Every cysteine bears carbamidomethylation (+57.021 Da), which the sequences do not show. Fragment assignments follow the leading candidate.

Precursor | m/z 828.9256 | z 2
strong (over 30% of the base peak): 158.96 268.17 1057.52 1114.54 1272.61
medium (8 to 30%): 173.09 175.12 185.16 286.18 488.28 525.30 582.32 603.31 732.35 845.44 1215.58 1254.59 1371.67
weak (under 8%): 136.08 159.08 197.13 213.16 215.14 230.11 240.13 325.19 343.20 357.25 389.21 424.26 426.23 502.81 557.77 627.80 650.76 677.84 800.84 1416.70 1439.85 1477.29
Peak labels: 175.12 (y1 +R); 389.21 (y3 +VD); 488.28 (y4 +V); 603.31 (y5 +D); 732.35 (y6 +E); 845.44 (y7 +L); 1057.52 (y9 +PD); 1114.54 (y10 +G); 557.77 (y10²⁺); 1215.58 (y11 +T); 1272.61 (y12 +G); 1371.67 (y13 +V); 173.09 (b2 +AT); 286.18 (b3 +L); 1254.59 (y12-H2O); 627.80 (y12-H2O²⁺); 268.17 (b3-H2O); 424.26 (b5-H2O); 525.30 (b6-H2O); 582.32 (b7-H2O); 159.08 (int. GT); 185.16 (int. LV-CO); 197.13 (int. TL-H2O); 213.16 (int. LV); 215.14 (int. TL)
Rank 1: ATLVGTGPDLEDVVDR
Match probability: 99%
Could also be: none in contention
Elemental formula: C70H117N19O27
Precursor mass error: +0.0 ppm
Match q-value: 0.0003
Protein: Adenylosuccinate synthetase (purA, A0A060HL88)
Residues: 317-332
Measured neutral mass: 1655.837 Da

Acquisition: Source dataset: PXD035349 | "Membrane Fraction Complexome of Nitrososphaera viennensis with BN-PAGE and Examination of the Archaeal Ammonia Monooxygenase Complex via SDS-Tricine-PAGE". The origin of the sample is Nitrososphaera viennensis EN76. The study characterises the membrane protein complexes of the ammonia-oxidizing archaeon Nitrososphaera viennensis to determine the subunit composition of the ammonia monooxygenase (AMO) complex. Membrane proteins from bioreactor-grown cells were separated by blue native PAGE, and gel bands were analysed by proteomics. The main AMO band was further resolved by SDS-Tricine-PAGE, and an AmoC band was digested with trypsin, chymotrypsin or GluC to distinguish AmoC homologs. Experimental condition: strain: EN76; material: membrane fraction; medium: freshwater medium with ammonium chloride and pyruvate; setting: continuous bioreactor culture; extract: n-dodecyl-beta-D-maltoside solubilised membrane proteins, gel bands. Enzyme: trypsin. The instrument was Q Exactive HF. Fragment m/z values are singly charged equivalents where a charge could be assigned, and as recorded otherwise.